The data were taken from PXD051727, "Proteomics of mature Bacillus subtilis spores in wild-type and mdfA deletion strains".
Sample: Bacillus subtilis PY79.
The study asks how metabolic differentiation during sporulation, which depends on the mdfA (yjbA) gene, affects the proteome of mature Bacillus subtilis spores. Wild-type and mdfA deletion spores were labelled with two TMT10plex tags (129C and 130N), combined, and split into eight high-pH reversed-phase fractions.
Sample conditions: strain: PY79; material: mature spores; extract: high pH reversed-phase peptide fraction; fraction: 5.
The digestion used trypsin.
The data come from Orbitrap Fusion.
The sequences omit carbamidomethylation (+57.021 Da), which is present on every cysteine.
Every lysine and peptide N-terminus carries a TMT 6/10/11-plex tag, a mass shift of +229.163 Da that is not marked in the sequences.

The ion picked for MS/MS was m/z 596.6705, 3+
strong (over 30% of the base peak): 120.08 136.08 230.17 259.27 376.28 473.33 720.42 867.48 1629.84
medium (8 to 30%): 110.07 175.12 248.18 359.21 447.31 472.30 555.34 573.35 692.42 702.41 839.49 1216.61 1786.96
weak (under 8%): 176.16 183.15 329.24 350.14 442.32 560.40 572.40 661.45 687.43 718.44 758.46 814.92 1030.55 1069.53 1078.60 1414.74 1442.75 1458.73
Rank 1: EITFFYADVPK
Reliability: 99%
Modified residues: only the fixed ones; Elemental formula: C81[13C]8H132N14[15N]2O22; Calculated monoisotopic mass: 1786.9911 Da; Mass error: -0.8 ppm; Cleavages seen: 10 of 10; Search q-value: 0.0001; Taxon: Bacillus subtilis; Neutral mass: 1786.990 Da
Fragment assignments: 376.28 = y1 | 473.33 = y2 | 572.40 = y3 | 687.43 = y4 | 758.46 = y5 | 359.21 = b1 | 472.30 = b2 | 573.35 = b3 | 720.42 = b4 | 867.48 = b5 | 1030.55 = b6 | 1216.61 = b8 | 555.34 = b3-H2O | 702.41 = b4-H2O | 692.42 = a4 | 839.49 = a5 | 350.14 = internal YAD | 120.08 = immonium F | 136.08 = immonium Y | 230.17 = cleaved tag